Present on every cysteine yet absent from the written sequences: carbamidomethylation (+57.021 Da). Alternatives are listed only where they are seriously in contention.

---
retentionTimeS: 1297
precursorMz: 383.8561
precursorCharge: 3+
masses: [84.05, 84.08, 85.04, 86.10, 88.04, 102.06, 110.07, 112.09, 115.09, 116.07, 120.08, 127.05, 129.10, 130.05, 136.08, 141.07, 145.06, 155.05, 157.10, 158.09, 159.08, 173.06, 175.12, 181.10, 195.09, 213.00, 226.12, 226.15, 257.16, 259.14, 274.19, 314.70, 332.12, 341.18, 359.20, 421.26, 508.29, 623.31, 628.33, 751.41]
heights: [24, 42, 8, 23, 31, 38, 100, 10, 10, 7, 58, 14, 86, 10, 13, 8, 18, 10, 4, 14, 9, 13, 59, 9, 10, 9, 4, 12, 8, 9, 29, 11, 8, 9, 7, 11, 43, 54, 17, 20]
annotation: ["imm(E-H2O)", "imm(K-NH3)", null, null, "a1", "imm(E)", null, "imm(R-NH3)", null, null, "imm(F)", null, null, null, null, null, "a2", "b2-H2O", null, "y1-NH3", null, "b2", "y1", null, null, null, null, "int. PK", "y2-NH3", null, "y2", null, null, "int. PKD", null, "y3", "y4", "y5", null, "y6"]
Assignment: DGEPKDSFVR
Chance of being right: 0.99
Modifications: none
Molecular formula: C49H76N14O18
Calculated monoisotopic mass: 1148.5462 Da
Precursor error: +0.2 ppm
Share of listed intensity explained: 57%
Bond coverage: 7 of 9
Source protein: Electron transfer flavoprotein-ubiquinone oxidoreductase (HYPDE_37903, N0BAF6)
Observed mass: 1148.546 Da

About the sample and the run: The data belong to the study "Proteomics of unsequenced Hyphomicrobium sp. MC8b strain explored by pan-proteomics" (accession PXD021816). Sample organism: Hyphomicrobium sp. MC8b. Sample details: strain: MC8b; material: cells; medium: mineral minimal medium; time: exponential phase; genome: PRJEB40967. The sample was digested using trypsin. Tandem mass spectra were obtained on Q Exactive HF.